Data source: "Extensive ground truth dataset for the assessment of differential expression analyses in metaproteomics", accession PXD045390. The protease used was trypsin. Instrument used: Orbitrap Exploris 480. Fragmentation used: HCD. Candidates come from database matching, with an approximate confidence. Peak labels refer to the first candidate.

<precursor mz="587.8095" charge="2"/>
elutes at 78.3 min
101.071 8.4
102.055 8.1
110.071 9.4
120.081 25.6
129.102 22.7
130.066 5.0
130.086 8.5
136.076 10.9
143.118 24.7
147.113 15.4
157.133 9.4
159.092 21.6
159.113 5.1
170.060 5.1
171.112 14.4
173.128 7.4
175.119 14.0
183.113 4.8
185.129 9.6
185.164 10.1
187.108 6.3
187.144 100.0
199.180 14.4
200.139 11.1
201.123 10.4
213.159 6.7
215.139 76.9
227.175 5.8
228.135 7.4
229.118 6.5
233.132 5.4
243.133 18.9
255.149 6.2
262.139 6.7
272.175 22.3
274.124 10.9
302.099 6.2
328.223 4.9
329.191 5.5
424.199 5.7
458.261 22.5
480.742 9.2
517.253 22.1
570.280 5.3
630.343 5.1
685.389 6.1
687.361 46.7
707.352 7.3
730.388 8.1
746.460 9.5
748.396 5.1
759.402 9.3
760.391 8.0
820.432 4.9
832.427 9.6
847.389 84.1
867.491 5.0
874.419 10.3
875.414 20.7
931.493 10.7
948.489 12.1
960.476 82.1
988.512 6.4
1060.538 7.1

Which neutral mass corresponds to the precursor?
1173.604 Da, i.e. (m/z − 1.00728) × 2.

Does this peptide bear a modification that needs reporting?
Yes, namely carbamidomethylation on C4.

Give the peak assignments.
143.118 internal GI-CO | 171.112 internal GI | 175.119 y1 | 187.144 a2 | 199.180 internal II-CO | 215.139 b2 | 227.175 internal II | 228.135 internal GIG | 255.149 y2-NH3 | 272.175 y2 | 274.124 internal IC(cam) | 328.223 b3 | 329.191 y3 | 424.199 y8^2 | 480.742 y9^2 | 517.253 y5 | 630.343 y6 | 687.361 y7 | 847.389 y8 | 960.476 y9

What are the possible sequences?
TIIC(cam)GIGMGPR
Confidence in the match: confident, 99%

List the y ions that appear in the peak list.
y1, y2, y3, y5, y6, y7, y8 and y9.

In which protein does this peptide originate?
Universal stress protein (uspF, Q1M927, Rhizobium johnstonii), residues 4 to 14 (other genes whose proteins hold it: 6).